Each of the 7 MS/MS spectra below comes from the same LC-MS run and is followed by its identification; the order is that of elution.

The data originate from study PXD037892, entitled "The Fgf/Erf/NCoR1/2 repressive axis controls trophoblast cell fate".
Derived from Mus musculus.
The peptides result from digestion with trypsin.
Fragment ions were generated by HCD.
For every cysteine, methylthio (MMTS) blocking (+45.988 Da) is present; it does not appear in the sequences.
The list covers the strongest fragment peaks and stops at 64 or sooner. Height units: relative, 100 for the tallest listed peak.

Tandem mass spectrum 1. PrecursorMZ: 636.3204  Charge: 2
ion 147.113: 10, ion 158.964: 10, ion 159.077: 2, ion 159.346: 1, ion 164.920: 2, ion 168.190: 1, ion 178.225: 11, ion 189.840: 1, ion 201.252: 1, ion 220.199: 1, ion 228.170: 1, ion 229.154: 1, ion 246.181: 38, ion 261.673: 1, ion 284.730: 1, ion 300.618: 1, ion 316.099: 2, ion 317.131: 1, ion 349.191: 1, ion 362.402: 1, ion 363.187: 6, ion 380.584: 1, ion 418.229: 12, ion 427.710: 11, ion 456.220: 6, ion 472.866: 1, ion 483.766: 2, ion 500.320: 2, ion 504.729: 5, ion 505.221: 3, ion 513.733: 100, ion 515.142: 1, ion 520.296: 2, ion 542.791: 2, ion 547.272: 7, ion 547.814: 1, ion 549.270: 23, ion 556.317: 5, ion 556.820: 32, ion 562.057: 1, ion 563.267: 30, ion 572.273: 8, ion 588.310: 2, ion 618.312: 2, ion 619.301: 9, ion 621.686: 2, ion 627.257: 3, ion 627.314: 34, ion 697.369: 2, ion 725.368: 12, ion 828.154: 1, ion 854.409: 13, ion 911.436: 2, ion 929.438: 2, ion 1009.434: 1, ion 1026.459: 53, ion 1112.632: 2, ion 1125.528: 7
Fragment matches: y1 +K at 147.113, y2 +V at 246.181, y4 +GD at 418.229, y5 +E at 547.272, y9 at 929.438, b6 at 588.310, b7 +H at 725.368, b7^2+ at 363.187, b8 +E at 854.409, b8^2+ at 427.710, b9 +G at 911.436, b9^2+ at 456.220, b10 +D at 1026.459, b10^2+ at 513.733, b11 +V at 1125.528, b11^2+ at 563.267, y2-18 at 228.170, y2-17 at 229.154, y11-18^2+ at 549.270, b10-17 at 1009.434, b10-18^2+ at 504.729, b10-17^2+ at 505.221, a7 at 697.369, p-18^2+ at 627.314, int. SA at 159.077
Suggested sequence: RSVSASHEGDVK
ID confidence: very high, 99%
Other possibilities: n/a
Mass error: -0.3 ppm
Cleavages seen: 7 of 11

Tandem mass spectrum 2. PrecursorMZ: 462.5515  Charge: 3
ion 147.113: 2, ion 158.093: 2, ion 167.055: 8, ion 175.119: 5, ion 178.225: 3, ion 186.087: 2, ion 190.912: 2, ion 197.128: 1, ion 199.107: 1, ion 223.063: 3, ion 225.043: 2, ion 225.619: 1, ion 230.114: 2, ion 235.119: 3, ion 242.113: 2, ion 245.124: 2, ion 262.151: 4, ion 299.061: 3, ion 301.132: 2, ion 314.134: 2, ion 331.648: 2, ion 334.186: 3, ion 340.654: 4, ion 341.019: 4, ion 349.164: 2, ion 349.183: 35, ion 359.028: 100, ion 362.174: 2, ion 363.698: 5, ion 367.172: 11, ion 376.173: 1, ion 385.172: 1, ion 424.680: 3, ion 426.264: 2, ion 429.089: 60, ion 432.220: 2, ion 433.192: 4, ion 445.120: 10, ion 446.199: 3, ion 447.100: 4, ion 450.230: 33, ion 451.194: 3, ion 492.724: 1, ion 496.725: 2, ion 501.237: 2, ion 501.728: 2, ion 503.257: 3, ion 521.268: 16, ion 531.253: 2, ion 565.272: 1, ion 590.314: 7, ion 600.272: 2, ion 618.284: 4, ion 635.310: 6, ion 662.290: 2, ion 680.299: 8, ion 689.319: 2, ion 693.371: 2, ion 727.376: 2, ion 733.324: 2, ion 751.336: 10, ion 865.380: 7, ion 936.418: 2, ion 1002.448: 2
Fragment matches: y1 +R at 175.119, y2 +S at 262.151, y3 +S at 349.183, y4 +T at 450.230, y4^2+ at 225.619, y5 +A at 521.268, y6 +N at 635.310, b2 +TQ at 230.114, b3 +H at 367.172, b5 +PT at 565.272, b6 +D at 680.299, b6^2+ at 340.654, b7 +A at 751.336, b7^2+ at 376.173, b8 +N at 865.380, b8^2+ at 433.192, b9 +A at 936.418, y1-17 at 158.093, y2-17 at 245.124, y4-18 at 432.220, y5-18 at 503.257, y6-17 at 618.284, y7-17 at 689.319, y10-17 at 1002.448, y10-18^2+ at 501.237, y10-17^2+ at 501.728, b3-18 at 349.164, b6-18 at 662.290, b6-18^2+ at 331.648, b7-18 at 733.324, b8-17^2+ at 424.680, int. AN at 186.087, int. PT at 199.107, int. HP at 235.119, int. PTD at 314.134, int. PTDA at 385.172, int. HPTD at 451.194
Suggested sequence: TQHPTDANATSSR
ID confidence: very high, 99%
Other possibilities: n/a
Mass error: -0.3 ppm
Cleavages seen: 10 of 12

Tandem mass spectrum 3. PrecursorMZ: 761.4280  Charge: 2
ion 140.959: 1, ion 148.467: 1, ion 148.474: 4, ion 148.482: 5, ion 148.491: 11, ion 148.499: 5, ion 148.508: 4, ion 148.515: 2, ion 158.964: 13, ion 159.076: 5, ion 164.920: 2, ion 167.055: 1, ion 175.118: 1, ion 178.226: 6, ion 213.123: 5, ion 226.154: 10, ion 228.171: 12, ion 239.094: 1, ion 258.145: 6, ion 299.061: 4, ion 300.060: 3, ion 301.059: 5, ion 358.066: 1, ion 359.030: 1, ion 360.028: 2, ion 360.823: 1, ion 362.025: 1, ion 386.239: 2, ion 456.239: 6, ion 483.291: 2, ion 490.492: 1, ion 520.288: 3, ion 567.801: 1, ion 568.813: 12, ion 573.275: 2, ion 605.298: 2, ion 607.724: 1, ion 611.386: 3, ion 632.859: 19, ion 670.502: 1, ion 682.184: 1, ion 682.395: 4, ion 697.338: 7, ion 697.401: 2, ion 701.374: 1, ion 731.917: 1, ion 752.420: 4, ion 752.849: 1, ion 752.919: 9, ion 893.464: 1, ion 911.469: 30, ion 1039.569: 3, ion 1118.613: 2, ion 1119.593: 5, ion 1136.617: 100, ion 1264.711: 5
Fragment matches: y1 +R at 175.118, y5 at 573.275, y8 +PQL at 911.469, y8^2+ at 456.239, y9 +K at 1039.569, y9^2+ at 520.288, y10 +P at 1136.617, y10^2+ at 568.813, y11 +K at 1264.711, y11^2+ at 632.859, y12^2+ +V at 682.395, b2 +SA at 159.076, b3 +V at 258.145, b4 +K at 386.239, b5 +P at 483.291, b6 +K at 611.386, y8-18 at 893.464, y10-18 at 1118.613, y10-17 at 1119.593, p-18^2+ at 752.420, p-17^2+ at 752.919, int. KP at 226.154, int. VK at 228.171
Suggested sequence: SAVKPKPQLSHSSR
ID confidence: very high, 99%
Other possibilities: n/a
Mass error: -0.6 ppm
Cleavages seen: 7 of 13

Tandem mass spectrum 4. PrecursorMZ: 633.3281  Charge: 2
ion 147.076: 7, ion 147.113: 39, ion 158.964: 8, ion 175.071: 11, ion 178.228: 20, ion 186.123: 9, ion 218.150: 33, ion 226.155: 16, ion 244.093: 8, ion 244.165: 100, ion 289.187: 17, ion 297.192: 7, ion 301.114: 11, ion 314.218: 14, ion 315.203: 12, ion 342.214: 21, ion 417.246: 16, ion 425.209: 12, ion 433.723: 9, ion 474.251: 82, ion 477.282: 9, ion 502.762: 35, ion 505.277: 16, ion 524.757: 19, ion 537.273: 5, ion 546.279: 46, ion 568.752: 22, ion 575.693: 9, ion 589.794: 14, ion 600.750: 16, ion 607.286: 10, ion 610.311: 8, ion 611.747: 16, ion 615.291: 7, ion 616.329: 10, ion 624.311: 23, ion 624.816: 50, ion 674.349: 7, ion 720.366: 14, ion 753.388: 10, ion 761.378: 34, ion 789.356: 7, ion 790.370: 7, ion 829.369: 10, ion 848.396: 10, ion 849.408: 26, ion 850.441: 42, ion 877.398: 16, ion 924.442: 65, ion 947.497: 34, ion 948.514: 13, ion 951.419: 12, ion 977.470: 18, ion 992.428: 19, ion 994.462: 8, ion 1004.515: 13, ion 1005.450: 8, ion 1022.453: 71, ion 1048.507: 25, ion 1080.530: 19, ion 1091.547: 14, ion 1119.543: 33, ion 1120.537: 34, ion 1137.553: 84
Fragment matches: y1 +K at 147.113, y2 +A at 218.150, y3 +A at 289.187, y4 +Q at 417.246, y6 +QE at 674.349, y7 +S at 761.378, y8 +Y at 924.442, y10 +GV at 1080.530, y11 +G at 1137.553, b2 +KG at 186.123, b4 +GV at 342.214, b5 +Y at 505.277, b7 +SQ at 720.366, b8 +E at 849.408, b8^2+ at 425.209, b9 +Q at 977.470, b10 +A at 1048.507, b10^2+ at 524.757, b11 +A at 1119.543, y11-17 at 1120.537, a4 at 314.218, a5 at 477.282, p-17^2+ at 624.816
Suggested sequence: KGGVYSQEQAAK
ID confidence: very high, 99%
Other possibilities: n/a
Mass error: +0.4 ppm
Cleavages seen: 10 of 11
Probable second peptide in the scan: SSSGPPHETAAPK (2+), giving b2 at 175.071, y2 at 244.165, y3 at 315.203, y6 at 616.329, y7 at 753.388, y8 at 850.441, y9 at 947.497, b10 at 951.419, y10 at 1004.515, b11 at 1022.453, y11 at 1091.547

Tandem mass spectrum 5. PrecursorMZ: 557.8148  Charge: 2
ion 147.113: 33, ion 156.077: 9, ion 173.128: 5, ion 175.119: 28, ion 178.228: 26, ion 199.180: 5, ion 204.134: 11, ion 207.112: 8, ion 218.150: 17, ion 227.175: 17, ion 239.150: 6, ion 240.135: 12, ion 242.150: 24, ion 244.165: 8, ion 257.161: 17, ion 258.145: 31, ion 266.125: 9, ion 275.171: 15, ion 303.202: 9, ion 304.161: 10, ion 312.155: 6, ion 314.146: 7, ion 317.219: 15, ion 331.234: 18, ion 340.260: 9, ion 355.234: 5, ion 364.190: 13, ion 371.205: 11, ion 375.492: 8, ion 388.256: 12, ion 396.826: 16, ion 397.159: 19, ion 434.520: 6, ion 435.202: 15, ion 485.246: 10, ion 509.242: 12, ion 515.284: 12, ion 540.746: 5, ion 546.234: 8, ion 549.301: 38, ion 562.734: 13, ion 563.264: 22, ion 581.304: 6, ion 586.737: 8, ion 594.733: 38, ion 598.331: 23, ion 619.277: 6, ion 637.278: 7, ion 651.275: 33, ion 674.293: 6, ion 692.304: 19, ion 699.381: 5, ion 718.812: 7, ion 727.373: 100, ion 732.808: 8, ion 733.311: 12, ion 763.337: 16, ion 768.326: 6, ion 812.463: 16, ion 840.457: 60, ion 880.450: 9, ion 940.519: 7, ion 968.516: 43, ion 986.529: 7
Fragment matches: y1 +K at 147.113, y2 +Q at 275.171, y3 +I at 388.256, b3 +RVD at 371.205, b4 +N at 485.246, b5 +I at 598.331, b6 +E at 727.373, b6^2+ at 364.190, b7 +I at 840.457, b8 +Q at 968.516, y2-18 at 257.161, y2-17 at 258.145, y8-18 at 940.519, b2-17 at 239.150, b5-17 at 581.304, a6 at 699.381, a7 at 812.463, p-17^2+ at 549.301, int. IQ at 242.150
Suggested sequence: RVDNIEIQK
ID confidence: very high, 99%
Other possibilities: n/a
Mass error: +0.7 ppm
Cleavages seen: 6 of 8
Probable second peptide in the scan: HQHM[+15.9949]HDRDDLYAEQMER (4+), giving y1 at 175.119, b2 at 266.125, y2 at 304.161, y3 at 435.202, y4 at 563.264, y5 at 692.304, y6 at 763.337

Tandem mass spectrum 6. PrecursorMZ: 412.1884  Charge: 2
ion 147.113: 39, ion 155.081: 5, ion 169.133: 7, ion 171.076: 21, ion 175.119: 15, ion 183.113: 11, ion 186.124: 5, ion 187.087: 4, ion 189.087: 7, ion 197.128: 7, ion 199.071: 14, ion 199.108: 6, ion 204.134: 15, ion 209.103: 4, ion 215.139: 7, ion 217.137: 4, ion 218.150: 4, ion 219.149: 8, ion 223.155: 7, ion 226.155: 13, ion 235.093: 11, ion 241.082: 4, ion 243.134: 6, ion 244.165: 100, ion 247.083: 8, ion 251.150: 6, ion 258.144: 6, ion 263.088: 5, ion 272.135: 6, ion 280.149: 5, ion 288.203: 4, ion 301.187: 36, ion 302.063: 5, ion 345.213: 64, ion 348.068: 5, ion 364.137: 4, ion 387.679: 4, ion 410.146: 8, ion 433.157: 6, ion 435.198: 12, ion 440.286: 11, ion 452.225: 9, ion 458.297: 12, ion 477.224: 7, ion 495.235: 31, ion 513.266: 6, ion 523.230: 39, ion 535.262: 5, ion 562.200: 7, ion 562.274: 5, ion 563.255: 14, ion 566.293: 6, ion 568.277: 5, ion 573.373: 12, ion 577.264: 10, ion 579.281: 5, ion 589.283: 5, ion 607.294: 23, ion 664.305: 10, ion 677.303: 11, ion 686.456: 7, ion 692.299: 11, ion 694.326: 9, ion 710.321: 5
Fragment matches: y1 +K at 147.113, y2 +P at 244.165, y3 +T at 345.213, y4 +L at 458.297, y5 +C at 607.294, y6 +S at 694.326, y2-18 at 226.155, y4-18 at 440.286, y5-18 at 589.283, y6-17 at 677.303, b2-18 at 199.071, b3-18 at 348.068, b5-18 at 562.200, a2 at 189.087, int. CLT at 364.137
Suggested sequence: ESCLTPK
ID confidence: very high, 99%
Other possibilities: n/a
Mass error: +0.8 ppm
Cleavages seen: 6 of 6

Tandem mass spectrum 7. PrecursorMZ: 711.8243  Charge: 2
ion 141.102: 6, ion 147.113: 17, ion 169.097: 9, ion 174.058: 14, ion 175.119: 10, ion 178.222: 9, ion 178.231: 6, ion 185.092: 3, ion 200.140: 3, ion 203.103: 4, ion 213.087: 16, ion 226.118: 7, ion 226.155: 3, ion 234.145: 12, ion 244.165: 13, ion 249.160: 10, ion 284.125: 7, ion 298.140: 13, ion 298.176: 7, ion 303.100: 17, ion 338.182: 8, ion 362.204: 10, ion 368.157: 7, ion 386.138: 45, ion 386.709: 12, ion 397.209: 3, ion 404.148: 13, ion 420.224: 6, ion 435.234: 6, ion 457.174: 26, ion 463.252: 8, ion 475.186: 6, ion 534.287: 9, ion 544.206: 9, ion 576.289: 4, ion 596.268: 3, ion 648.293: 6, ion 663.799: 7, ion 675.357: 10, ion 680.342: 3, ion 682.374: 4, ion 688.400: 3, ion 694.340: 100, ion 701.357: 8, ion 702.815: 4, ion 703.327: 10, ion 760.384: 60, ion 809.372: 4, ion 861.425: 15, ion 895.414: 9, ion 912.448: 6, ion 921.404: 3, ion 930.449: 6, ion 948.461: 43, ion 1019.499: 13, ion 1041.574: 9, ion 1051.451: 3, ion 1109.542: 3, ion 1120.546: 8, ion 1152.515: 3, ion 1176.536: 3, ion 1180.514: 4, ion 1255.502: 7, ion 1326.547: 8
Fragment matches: y1 +K at 147.113, y4 +GTG at 362.204, y5 +T at 463.252, y6 +A at 534.287, y8 +PE at 760.384, y9 +T at 861.425, y10 +S at 948.461, y11 +A at 1019.499, y12 +T at 1120.546, b1 +[+42.0106]-M at 174.058, b2 +E at 303.100, b3 +T at 404.148, b4 +A at 475.186, y10-18 at 930.449, b3-18 at 386.138, b4-18 at 457.174, b5-18 at 544.206, p-18^2+ at 702.815, int. PEA at 298.140
Suggested sequence: [+42.0106]-METASTPEATGTGK
ID confidence: very high, 99%
Other possibilities: n/a
Mass error: -0.3 ppm
Cleavages seen: 10 of 13